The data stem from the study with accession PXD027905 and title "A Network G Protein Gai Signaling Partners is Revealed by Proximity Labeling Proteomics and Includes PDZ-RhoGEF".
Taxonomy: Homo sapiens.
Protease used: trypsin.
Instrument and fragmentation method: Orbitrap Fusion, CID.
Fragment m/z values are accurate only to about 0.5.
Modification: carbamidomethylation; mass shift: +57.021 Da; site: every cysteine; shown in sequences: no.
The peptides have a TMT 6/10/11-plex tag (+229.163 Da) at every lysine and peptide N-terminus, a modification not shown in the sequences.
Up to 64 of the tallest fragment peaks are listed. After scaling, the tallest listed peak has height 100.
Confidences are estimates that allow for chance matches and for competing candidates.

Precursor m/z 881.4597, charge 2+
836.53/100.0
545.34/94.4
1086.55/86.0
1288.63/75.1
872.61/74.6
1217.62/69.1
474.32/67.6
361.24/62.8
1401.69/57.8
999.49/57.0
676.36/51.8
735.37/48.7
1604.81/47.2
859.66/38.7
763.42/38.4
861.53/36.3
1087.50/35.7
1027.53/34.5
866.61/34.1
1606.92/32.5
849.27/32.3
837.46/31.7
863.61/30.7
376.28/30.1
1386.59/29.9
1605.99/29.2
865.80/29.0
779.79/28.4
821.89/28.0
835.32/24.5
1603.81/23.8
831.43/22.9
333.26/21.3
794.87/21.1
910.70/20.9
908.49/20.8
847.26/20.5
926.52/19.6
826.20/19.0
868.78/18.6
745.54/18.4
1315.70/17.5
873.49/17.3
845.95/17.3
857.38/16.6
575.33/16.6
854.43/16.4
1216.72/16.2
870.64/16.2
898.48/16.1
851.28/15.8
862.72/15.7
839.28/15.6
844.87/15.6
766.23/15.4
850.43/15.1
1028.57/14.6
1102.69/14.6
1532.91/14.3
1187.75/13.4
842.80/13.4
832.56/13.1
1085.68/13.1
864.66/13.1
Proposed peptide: MLAMSYTCQAK [confident]
Theoretical neutral mass: 1760.9029 Da
Share of listed intensity explained: 58%
Backbone bonds with an ion: 10 of 10
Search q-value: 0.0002
Protein: Ankyrin repeat domain-containing protein 50 (ANKRD50, Q9ULJ7)
Precursor neutral mass: 1760.905 Da
Annotated peaks:
ion	m/z
y1	376.28
y3	575.33
y4	735.37
y5	836.53
y6	999.49
y7	1086.55
y8	1217.62
y9	1288.63
y10	1401.69
b1	361.24
b2	474.32
b3	545.34
b4	676.36
b5	763.42
b6	926.52
b7	1027.53
b9	1315.70
b10	1386.59
b6-H2O	908.49
a1	333.26
a6	898.48
p-H2O 2+	872.61
y5 iso1	837.46
b7 iso1	1028.57
y7 iso1	1087.50